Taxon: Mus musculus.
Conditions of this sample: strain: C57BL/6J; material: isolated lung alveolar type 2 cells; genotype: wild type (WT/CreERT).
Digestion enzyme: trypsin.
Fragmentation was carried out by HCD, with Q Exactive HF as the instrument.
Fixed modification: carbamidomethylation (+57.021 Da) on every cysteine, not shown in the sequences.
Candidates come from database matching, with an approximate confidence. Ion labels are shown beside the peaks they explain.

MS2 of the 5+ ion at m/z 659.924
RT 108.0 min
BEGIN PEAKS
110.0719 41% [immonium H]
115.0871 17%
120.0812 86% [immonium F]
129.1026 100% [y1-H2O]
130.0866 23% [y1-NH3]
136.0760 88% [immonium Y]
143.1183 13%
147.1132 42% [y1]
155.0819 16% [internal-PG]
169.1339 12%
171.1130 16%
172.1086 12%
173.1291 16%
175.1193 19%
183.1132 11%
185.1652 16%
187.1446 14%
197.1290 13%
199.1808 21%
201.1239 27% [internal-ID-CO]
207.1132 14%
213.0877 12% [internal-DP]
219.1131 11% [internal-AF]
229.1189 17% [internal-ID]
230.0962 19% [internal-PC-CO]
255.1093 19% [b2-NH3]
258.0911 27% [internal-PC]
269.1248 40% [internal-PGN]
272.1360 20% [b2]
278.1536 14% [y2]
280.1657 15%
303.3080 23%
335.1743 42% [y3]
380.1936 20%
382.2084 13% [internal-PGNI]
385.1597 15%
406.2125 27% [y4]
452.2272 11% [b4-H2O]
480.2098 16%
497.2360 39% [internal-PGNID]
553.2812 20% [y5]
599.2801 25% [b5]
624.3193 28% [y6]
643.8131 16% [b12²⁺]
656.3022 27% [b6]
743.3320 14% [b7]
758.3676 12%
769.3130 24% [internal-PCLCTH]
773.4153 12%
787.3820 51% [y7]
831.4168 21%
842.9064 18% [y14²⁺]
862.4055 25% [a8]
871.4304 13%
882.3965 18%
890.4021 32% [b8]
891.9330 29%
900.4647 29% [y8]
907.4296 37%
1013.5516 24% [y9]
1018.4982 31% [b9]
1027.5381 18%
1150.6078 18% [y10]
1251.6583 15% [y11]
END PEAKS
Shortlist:
* DRPTEGSFKPGNIDPCLCTHLIYAFAGMK 99%
Mods: only the fixed ones | Formula: C145H223N39O43S3 | Monoisotopic mass: 3294.5624 Da | Intensity explained: 72% | Bonds covered: 19 of 28 | Observed mass: 3294.584 Da